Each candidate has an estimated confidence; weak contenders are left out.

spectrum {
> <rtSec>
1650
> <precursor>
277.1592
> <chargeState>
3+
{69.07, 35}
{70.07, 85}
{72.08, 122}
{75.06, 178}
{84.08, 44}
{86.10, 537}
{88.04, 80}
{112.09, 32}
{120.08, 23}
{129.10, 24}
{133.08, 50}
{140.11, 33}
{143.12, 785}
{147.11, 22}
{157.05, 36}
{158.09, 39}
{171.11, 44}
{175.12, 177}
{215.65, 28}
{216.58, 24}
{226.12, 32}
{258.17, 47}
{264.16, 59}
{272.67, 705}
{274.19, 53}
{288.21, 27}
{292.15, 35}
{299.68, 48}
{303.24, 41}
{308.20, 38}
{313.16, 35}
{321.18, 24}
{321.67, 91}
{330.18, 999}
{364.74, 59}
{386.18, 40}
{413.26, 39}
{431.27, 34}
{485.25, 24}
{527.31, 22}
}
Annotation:
175.12 y1 +R
274.19 y2 +V
215.65 y3++ +R
272.67 y4++ +N
330.18 y5++ +D
171.11 b2 +GI
158.09 y1-NH3
413.26 y3-NH3
527.31 y4-NH3
264.16 y4-NH3++
321.18 y5-H2O++
321.67 y5-NH3++
143.12 a2
386.18 DNR internal
485.25 DNRV internal
72.08 immonium V
86.10 immonium L/I
88.04 immonium D
112.09 immonium R-NH3
Sequences that fit: {"GIDNRVR": "98%"}
Mods: none | Formula: C33H60N14O11 | Calculated mass: 828.4566 Da | Intensity explained: 80% | Backbone bonds with an ion: 5 of 6 | Source protein: Large ribosomal subunit protein eL32 (RPL32, P62910) | Residues: 40-46 | Species: Homo sapiens | Precursor neutral mass: 828.456 Da

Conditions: Source species: Homo sapiens. The study asks how pediatric glioma histone H3.3 mutations (K27M, G34R, G34V) affect histone modifications alongside aberrant DNA repair. U2OS cells expressing SNAP-tagged wild-type or mutant H3.3 were extracted, and histone bands were profiled for post-translational modifications by label-free LC-MS/MS, with solvent blanks included. Experimental condition: strain: U2OS; material: cells (histone gel bands from total extract). The protease used was trypsin. Run on Q Exactive HF, fragmented with HCD.